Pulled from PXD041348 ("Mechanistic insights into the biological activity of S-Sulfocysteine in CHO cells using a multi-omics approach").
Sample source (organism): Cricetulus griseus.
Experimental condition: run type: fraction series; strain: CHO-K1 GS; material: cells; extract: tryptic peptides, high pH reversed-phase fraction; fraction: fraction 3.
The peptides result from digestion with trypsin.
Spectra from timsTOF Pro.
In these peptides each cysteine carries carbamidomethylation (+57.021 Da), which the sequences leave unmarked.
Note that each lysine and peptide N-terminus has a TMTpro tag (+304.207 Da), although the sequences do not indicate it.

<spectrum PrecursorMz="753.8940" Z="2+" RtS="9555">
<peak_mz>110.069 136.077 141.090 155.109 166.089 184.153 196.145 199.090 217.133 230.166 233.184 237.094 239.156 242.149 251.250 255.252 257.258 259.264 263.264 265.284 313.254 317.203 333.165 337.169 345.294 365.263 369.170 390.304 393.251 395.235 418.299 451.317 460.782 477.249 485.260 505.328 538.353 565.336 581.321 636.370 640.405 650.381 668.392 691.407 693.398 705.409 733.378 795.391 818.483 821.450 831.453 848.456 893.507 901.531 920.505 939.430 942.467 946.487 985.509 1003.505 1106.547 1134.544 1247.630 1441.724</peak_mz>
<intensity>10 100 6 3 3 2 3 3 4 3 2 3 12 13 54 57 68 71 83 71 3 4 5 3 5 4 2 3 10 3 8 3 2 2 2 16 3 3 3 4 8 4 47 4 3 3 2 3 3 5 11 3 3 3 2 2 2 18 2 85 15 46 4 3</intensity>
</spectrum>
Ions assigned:
  418.299 b1
  505.328 b2
  668.392 b3
  831.453 b4
  946.487 b5
  1003.505 b6
  1134.544 b7
  1247.630 b8
  242.149 y2-18
  650.381 b3-18
  390.304 a1
  640.405 a3
  1106.547 a7
  136.077 immonium Y
ID: LSYYDGMIQL
Reliability: 99%
Error: -1.7 ppm | Matched intensity: 40% | Backbone bonds with an ion: 8 of 9 | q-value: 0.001 | Observed mass: 1505.773 Da | Peptide ends: one end was not made by the enzyme | Order not shown by the fragments: Q9-L10